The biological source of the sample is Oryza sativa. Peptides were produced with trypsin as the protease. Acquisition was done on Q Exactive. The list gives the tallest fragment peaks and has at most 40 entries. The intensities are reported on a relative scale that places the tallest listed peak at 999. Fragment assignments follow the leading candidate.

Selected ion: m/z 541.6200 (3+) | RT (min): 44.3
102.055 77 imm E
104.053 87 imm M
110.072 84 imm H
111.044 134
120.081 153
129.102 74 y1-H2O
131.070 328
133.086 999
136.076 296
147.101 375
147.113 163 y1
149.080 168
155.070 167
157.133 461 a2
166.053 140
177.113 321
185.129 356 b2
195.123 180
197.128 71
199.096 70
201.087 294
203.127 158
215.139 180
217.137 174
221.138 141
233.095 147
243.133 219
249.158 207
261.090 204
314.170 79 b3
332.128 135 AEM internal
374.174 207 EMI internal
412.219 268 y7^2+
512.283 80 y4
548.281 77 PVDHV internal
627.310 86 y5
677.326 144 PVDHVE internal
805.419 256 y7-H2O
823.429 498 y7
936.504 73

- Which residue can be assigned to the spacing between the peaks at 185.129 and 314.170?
  The observed gap, 129.041, agrees with the residue mass of glutamate (E), 129.043.

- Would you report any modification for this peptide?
  Negative.

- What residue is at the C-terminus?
  Residue: lysine (K).

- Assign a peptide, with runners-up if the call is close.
  IAEMIELPVDHVEK
Certainty: 99%